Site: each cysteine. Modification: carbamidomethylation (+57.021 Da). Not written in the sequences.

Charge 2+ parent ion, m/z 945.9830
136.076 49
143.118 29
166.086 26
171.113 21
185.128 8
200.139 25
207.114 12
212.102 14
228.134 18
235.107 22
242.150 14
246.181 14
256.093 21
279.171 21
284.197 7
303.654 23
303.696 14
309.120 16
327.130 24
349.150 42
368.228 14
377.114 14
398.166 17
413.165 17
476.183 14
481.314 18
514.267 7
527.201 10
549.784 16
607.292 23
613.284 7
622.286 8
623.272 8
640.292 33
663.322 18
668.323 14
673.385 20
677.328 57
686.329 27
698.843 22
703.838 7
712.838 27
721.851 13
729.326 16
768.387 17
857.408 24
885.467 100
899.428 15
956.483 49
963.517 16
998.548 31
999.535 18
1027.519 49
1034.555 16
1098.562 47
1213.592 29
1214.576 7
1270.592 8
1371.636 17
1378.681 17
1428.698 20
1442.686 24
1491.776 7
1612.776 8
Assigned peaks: {"166.086": "y1 +F", "279.171": "y2 +L", "1034.555": "y11", "368.228": "b4", "481.314": "b5 +L", "857.408": "b8 +NM[Oxidation]D", "956.483": "b9 +V", "1027.519": "b10 +A", "514.267": "b10^2", "1098.562": "b11 +A", "549.784": "b11^2", "1213.592": "b12 +D", "607.292": "b12^2", "1270.592": "b13 +G", "1371.636": "b14 +T", "686.329": "b14^2", "1442.686": "b15 +A", "721.851": "b15^2", "1612.776": "b17 +LG", "963.517": "b10-CH4SO", "677.328": "b14-H2O^2", "712.838": "b15-H2O^2", "1491.776": "b16-CH4SO", "242.150": "internal VAA", "284.197": "internal LGL", "377.114": "internal NM[Oxidation]D", "476.183": "internal NM[Oxidation]DV"}
Rank 1: KPAALNM[Oxidation]DVAADGTALGLF
Chance of being right: 99%
Other contenders: none close
Theoretical neutral mass: 1889.9557 Da
Error: -2.2 ppm
Explained intensity: 43%
Bond coverage: 12 of 18
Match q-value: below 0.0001
Protein: Formate--tetrahydrofolate ligase (fhs, Q59925)
Protein positions: 538-556
Species: Streptococcus mutans

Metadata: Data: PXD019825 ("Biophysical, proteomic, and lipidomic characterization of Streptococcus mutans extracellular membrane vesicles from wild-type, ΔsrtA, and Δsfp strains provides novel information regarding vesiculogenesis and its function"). The analysed material came from Streptococcus mutans serotype C. Digestion was done with trypsin. Instrument: Q Exactive HF.